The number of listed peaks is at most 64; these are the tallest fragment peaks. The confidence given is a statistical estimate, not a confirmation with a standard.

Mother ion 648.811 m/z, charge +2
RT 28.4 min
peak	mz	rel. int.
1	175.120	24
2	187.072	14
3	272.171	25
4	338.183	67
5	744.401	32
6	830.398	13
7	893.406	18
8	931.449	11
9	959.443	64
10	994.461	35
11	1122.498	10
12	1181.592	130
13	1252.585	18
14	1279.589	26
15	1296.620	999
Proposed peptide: DAVTGRTEEYR
Est. probability: 0.99
Chemical formula: C53H85N17O21; Share of listed intensity explained: 93%; Cleavages seen: 5 of 10; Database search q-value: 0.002; Protein: Serine/threonine-protein kinase WNK1 (WNK1, Q9H4A3); Observed mass: 1295.607 Da; Residues the ladder does not order: V3-E8
Matched peaks:
175.120,y1
187.072,b2
338.183,y2
830.398,b8
893.406,y7-NH3
931.449,a9
959.443,b9
994.461,y8-NH3
1122.498,b10
1181.592,y10
1296.620,prec

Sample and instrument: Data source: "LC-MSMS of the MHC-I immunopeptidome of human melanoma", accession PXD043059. The specimen is from Homo sapiens. The sample: extract: MHC class I immunoprecipitated peptides. Undigested sample; no protease applied. MS used: orbitrap.